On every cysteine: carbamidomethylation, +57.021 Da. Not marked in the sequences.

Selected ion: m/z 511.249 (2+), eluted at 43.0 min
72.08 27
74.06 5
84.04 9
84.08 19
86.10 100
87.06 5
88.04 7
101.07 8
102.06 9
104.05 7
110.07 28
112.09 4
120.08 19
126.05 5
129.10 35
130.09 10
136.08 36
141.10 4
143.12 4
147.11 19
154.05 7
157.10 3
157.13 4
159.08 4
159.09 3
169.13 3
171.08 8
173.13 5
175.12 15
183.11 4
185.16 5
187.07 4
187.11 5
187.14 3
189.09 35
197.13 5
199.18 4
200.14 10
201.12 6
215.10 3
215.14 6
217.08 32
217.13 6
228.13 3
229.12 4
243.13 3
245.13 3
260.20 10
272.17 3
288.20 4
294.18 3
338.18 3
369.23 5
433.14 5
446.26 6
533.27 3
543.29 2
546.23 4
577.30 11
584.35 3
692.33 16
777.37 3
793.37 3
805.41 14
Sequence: SEIDMGEIK (99%)
Elemental formula: C42H72N10O17S | Theoretical neutral mass: 1020.4798 Da | Explained intensity: 57% | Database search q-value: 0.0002 | Order not fixed by the main ion series: S1-E2, G6-E7
Annotated peaks:
84.04	immonium E-H2O
84.08	immonium K-NH3
86.10	immonium L/I
88.04	immonium D
102.06	immonium E
104.05	immonium M
129.10	y1-H2O+
130.09	y1-NH3+
147.11	y1+
159.08	internal GE-CO
187.07	internal GE
189.09	a2+
201.12	internal ID-CO
215.14	internal EI-CO
217.08	b2+
229.12	internal ID
243.13	internal EI
260.20	y2+
433.14	internal DMGE
446.26	y4+
577.30	y5+
692.33	y6+
805.41	y7+

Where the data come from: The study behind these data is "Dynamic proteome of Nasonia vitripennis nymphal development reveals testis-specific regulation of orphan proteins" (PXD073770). Sample from Nasonia vitripennis. Digestion: trypsin. Measurements were performed with Q Exactive HF as the instrument.